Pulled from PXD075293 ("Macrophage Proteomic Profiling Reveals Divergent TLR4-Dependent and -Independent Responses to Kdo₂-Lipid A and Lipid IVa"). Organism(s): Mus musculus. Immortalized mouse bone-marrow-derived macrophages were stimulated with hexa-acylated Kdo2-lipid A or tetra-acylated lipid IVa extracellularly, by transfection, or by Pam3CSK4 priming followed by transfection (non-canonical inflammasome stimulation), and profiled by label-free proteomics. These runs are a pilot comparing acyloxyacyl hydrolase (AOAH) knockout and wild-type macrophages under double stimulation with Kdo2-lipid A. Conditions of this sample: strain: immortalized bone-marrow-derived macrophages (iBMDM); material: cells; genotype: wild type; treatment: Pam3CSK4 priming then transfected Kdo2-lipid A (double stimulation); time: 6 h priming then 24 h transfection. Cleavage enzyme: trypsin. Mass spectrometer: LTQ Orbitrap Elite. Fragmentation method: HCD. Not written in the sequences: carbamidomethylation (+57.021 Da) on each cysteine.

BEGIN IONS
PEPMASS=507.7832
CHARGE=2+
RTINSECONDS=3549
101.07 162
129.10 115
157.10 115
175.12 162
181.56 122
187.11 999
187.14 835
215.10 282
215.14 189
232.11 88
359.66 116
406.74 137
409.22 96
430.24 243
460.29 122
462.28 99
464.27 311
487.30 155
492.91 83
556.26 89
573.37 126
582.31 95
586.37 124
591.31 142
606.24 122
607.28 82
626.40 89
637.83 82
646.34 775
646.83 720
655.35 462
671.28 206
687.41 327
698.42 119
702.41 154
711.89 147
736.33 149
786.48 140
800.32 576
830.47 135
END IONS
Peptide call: SPQELTALR 90%
Modified residues: none
Chemical formula: C43H75N13O15
Share of listed intensity explained: 15%
Backbone bonds with an ion: 6 of 8
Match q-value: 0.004
Protein: Microtubule-actin cross-linking factor 1, isoforms 1/2/3/4 (Macf1, Q9QXZ0)
Position in protein: 3653-3661
Order taken from the database: T6-L8
Fragment matches: 101.07 Imm-Q; 157.10 a2; 175.12 y1; 406.74 y7-18(2+); 460.29 y4; 464.27 y8(2+); 573.37 y5; 702.41 y6; 830.47 y7